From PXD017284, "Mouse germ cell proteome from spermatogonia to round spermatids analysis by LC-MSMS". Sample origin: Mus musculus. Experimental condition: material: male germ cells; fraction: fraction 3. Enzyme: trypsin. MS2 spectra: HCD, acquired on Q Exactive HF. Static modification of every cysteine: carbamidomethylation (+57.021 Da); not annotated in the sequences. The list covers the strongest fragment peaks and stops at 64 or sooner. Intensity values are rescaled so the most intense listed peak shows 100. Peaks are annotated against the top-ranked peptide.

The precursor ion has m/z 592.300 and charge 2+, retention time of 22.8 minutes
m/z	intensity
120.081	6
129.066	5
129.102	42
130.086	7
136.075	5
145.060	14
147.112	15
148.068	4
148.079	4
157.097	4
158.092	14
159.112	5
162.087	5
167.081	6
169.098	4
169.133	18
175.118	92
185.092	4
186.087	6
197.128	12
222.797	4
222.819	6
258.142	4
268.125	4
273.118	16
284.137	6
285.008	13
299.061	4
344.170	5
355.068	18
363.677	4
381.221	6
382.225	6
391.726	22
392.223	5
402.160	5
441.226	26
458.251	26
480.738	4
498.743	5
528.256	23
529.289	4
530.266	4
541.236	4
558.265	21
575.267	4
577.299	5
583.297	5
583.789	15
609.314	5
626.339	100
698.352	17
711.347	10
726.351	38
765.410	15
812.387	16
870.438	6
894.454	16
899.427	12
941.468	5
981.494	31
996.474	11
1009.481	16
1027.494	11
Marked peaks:
mz,ion
175.118,y1
458.251,y3
529.289,y4
626.339,y5
391.726,y6++
145.060,b2
273.118,b3
402.160,b4
558.265,b5
726.351,b7
363.677,b7++
1009.481,b9
158.092,y1-NH3
344.170,y2-NH3
441.226,y3-NH3
609.314,y5-NH3
765.410,y6-NH3
894.454,y7-NH3
541.236,b5-NH3
530.266,a5
698.352,a7
583.297,precursor-H2O++
583.789,precursor-NH3++
169.098,internal-PA
186.087,internal-GQ
284.137,internal-PW
Ranked matches:
* SGQERPAPWR, near certain, 99%
Elemental formula: C51H78N18O15 | Intensity explained: 59% | Cleavages seen: 7 of 9 | Protein: Centrosomal protein of 131 kDa (Cep131, Q62036) | Location: 524-533 | Taxon: Mus musculus | Precursor neutral mass: 1182.585 Da | Residues the ladder does not order: S1-G2, P8-W9